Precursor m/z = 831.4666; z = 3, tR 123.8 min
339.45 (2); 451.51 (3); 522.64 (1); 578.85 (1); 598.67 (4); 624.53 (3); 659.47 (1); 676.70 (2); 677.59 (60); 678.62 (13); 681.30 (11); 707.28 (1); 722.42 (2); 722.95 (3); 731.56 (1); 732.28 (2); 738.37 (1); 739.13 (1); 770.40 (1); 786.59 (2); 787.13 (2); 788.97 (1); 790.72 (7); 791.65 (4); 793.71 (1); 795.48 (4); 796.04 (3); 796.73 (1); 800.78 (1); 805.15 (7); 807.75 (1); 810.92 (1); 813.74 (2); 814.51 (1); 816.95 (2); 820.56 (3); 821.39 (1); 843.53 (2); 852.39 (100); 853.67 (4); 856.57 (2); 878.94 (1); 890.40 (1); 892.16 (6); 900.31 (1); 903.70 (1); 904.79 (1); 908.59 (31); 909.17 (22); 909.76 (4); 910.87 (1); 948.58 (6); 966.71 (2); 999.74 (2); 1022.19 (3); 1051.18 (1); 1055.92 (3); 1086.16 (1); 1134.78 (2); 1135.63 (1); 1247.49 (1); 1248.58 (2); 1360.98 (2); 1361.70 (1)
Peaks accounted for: 451.51 y1+, 677.59 y3+, 339.45 y3++, 790.72 y4+, 820.56 b5+, 624.53 b9++, 1360.98 b10+, 681.30 b10++, 795.48 b12++, 852.39 b13++, 908.59 b14++, 786.59 b12-H2O++, 678.62 y3+ iso1, 791.65 y4+ iso1, 821.39 b5+ iso1
Peptide call: [TMTpro]-GLAC[Carbamidomethyl]NPGC[Carbamidomethyl]IITQLLPEK[TMTpro]
Chance of being right: 99%
Modified residues: a TMTpro tag on the N-terminus, carbamidomethylation on C4, carbamidomethylation on C8 and a TMTpro tag on K17 | Molecular formula: C97[13C]14H188N24[15N]4O31S2 | Intensity explained: 68% | Protein: Alpha-galactosidase A (Gla, P51569) | Taxon: Mus musculus | Order not shown by the fragments: G1-N5, P6-I9, T11-Q12, P15-E16

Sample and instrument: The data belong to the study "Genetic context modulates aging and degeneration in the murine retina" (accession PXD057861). The sample was sourced from Mus musculus. The digest was prepared with trypsin. MS instrument: Orbitrap Eclipse | fragmentation: CID. Expect fragment mass errors of up to 0.5 m/z.